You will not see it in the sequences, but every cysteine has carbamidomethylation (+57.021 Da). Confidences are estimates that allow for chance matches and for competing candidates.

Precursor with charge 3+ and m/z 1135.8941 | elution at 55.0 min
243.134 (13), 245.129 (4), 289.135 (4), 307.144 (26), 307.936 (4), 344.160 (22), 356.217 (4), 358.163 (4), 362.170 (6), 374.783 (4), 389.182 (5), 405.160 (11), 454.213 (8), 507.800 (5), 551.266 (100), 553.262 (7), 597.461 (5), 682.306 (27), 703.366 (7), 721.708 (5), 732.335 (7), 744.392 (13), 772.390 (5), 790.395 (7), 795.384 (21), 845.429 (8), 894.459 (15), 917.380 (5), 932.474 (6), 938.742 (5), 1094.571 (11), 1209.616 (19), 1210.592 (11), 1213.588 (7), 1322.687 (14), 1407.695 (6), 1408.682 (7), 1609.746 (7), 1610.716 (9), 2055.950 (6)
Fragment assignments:
mz,ion
307.144,y_2+ +CK
454.213,y_3+ +F
551.266,y_4+ +P
682.306,y_5+ +M
795.384,y_6+ +L
894.459,y_7+ +V
1094.571,y_9+ +SL
1209.616,y_10+ +D
1322.687,y_11+ +I
243.134,b_2+ +LE
356.217,b_3+ +L
744.392,b_6+ +PQY
932.474,b_8+ +TS
289.135,y_2-H2O+
245.129,internal-PF
344.160,internal-PYT-H2O
362.170,internal-PYT
389.182,internal-PQY
405.160,internal-PFC
703.366,internal-PYTLID
Call: LELPQYTSSDSSVDSPYTLIDSLVLMPFCK
Posterior probability: 0.99
PTMs: only the fixed ones
Calculated monoisotopic mass: 3404.6408 Da
Error: +5.8 ppm
Intensity explained: 73%
Cleavages seen: 13 of 29
Observed mass: 3404.660 Da
Order not fixed by the main ion series: L1-E2, P4-Y6, T7-S8, S9-L19, S22-L23, C29-K30

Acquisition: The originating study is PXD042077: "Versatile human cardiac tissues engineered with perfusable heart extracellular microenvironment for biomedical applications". The biological material was derived from Sus scrofa domesticus. Conditions of this sample: material: decellularized heart extracellular matrix hydrogel. Protease: trypsin. Peptides were fragmented with HCD and the spectra were recorded on Q Exactive HF.